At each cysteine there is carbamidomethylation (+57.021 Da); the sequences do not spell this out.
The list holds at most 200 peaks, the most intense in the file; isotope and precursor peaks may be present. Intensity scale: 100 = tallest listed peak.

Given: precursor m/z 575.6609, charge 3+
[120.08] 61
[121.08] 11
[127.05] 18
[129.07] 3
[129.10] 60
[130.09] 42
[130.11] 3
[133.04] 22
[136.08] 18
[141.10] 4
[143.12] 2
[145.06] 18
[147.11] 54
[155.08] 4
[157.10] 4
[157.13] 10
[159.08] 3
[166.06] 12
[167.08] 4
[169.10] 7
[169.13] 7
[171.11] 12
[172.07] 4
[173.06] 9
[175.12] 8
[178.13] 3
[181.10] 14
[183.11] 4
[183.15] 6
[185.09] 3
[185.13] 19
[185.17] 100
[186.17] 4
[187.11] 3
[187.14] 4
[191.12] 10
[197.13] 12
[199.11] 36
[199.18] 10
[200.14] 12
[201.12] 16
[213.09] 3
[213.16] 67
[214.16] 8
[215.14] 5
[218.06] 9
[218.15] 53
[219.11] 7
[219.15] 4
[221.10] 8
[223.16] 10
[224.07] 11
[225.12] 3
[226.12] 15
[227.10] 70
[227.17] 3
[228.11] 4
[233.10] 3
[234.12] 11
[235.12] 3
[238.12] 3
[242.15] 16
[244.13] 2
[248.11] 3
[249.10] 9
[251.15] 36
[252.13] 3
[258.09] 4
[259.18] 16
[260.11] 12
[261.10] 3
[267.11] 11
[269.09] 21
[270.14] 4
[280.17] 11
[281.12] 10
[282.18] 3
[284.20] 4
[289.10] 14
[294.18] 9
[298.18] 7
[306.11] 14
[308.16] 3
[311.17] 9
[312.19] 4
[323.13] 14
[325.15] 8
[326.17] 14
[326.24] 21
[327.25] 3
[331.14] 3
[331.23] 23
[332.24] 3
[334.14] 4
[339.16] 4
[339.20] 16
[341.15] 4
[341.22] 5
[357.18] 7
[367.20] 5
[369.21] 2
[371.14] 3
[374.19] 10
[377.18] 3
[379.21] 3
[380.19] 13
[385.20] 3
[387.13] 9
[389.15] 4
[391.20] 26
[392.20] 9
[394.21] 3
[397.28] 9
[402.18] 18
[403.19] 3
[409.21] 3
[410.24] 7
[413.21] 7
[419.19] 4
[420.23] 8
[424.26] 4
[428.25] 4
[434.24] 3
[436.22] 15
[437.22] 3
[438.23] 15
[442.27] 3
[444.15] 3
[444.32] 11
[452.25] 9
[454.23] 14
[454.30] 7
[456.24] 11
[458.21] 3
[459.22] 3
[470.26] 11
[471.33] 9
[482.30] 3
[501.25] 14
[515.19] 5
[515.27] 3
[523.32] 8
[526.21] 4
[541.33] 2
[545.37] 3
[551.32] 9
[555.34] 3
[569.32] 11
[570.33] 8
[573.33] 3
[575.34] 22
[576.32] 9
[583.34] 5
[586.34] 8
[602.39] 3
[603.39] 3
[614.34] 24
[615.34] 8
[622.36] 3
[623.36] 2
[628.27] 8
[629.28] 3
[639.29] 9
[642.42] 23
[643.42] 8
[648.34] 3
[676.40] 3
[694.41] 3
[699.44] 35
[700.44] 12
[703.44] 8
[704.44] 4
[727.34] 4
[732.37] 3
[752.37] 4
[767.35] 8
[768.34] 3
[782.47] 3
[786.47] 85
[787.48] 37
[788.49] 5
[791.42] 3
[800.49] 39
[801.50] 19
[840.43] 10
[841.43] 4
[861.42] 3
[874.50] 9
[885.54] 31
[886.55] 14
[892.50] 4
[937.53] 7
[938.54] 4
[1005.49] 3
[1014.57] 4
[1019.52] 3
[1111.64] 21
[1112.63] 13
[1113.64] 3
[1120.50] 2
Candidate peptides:
1. IVLAGCPEVSGPTLLAK | 99%
PTMs: only the fixed ones
Elemental formula: C77H133N19O23S
Backbone bonds with an ion: 14 of 16
Protein: Trans-3-hydroxy-L-proline dehydratase (L3HYPDH, Q96EM0)
Organism: Homo sapiens
Residues the ladder does not order: I1-V2, P7-E8
Fragment annotation:
ion	m/z
a2	185.17
y8	786.47
b2	213.16
y1-H2O	129.10
y1	147.11
y2	218.15
y1-NH3	130.09
y8 iso1	787.48
y7	699.44
y9	885.54
b6	614.34
y3	331.23
y6	642.42
imm. C(cam)	133.04
y11	1111.64
b3	326.24
internal LAGC	402.18
y2-NH3	201.12
internal LAG	242.15
internal VSG-H2O	226.12
internal AGC	289.10
y9 iso1	886.55
internal PEV	326.17
y7 iso1	700.44
y2-H2O	200.14
y4	444.32
b8	840.43
internal CPE	387.13
b4	397.28
internal PTL-H2O	294.18
y6 iso1	643.42
b2 iso1	214.16
a6	586.34
b5	454.30
internal PEVS	413.21
y7-H2O 2+	341.22
y2 iso1	219.15
a2 iso1	186.17
internal PTL	312.19
b8 iso1	841.43
internal VLA	284.20
y5	545.37
internal GCPE	444.15
y1-H2O iso1	130.11
b3 iso1	327.25
y3 iso1	332.24
internal LAGC iso1	403.19
internal PEV-H2O	308.16
internal GPTL	369.21
internal VSG	244.13

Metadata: The sample comes from Homo sapiens. Recorded for this sample: material: cell line; strain: HEYA8. Proteolytic enzyme: trypsin. Tandem mass spectra were obtained by HCD.